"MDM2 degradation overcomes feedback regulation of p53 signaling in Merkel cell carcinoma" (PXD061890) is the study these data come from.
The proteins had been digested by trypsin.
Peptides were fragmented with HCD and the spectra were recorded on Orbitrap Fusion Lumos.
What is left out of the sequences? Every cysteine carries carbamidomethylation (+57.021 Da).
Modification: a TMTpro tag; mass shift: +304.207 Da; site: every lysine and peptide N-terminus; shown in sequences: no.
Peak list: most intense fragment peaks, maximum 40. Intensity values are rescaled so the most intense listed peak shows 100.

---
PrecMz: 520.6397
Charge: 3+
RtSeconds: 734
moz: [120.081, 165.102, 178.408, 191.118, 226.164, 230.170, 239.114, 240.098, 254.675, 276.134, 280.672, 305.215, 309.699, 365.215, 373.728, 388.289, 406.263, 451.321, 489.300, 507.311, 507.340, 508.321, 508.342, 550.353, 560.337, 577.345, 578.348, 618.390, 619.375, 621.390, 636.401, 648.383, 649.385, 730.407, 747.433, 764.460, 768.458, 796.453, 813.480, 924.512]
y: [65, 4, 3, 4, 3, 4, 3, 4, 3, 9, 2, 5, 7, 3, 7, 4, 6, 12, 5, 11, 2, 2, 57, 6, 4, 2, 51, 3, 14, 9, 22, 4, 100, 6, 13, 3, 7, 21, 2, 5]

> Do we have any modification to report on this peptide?
Nope.

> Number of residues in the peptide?
9 residues long.

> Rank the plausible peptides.
TTAAFQQGK (confident)

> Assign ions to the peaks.
120.081 immonium F
226.164 y1²⁺
254.675 y2²⁺
276.134 int. FQ
305.215 cleaved tag
406.263 b1
451.321 y1
489.300 b2-H2O
507.311 b2
508.342 y2
550.353 a3
560.337 b3-H2O
578.348 b3
618.390 y3-H2O
619.375 y3-NH3
621.390 a4
636.401 y3
649.385 b4
747.433 y4-NH3
764.460 y4
768.458 a5
796.453 b5
924.512 b6

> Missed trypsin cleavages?
No, none.

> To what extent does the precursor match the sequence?
+0.5 ppm, based on a calculated m/z of 520.6394.

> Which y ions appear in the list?
y1, y2, y3 and y4.

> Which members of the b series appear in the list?
b1, b2, b3, b4, b5 and b6.